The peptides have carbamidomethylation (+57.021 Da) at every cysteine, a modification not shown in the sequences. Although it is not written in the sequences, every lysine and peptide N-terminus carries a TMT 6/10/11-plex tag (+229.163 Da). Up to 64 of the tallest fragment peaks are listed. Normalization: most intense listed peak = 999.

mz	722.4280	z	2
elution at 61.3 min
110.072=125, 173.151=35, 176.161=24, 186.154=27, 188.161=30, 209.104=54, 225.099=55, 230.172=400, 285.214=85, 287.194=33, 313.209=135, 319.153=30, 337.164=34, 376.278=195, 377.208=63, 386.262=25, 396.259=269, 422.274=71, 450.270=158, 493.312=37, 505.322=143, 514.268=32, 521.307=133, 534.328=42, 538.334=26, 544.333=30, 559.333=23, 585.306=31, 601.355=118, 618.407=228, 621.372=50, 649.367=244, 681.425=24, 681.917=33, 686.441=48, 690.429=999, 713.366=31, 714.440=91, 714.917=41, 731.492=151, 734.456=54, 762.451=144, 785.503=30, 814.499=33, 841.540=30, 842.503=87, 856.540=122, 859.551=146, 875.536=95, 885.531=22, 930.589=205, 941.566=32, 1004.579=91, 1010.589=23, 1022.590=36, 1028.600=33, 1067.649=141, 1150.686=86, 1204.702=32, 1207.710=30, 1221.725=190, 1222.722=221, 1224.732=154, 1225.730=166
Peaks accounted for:
110.072	H immonium
230.172	whole tag
337.164	int. HAQ
376.278	y1
377.208	b1
450.270	b2-CH4SO
505.322	y2
514.268	b2
521.307	b3-CH4SO
534.328	y7²⁺
585.306	b3
618.407	y3
649.367	b4-CH4SO
690.429	precursor-CH4SO²⁺
713.366	b4
731.492	y4
762.451	b5-CH4SO
841.540	y5-H2O
859.551	y5
875.536	b6-CH4SO
930.589	y6
1004.579	b7-CH4SO
1067.649	y7
Peptide: M[Oxidation]HAQILEK (99%)
Monoisotopic mass: 1442.8321 Da
Matched intensity: 58%
Backbone bonds with an ion: 7 of 7
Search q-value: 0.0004
Taxon: Desulfitobacterium hafniense

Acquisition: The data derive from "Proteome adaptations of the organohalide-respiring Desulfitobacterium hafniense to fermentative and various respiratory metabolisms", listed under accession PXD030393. Origin (species): Desulfitobacterium hafniense DCB-2. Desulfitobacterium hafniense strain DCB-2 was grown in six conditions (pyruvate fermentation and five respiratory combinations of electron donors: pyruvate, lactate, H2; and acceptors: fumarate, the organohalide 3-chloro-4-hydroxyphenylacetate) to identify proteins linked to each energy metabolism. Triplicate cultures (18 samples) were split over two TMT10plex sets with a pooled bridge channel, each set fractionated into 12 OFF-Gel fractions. Peptides were generated by digestion with trypsin. Data were collected with HCD fragmentation on Orbitrap Fusion Lumos.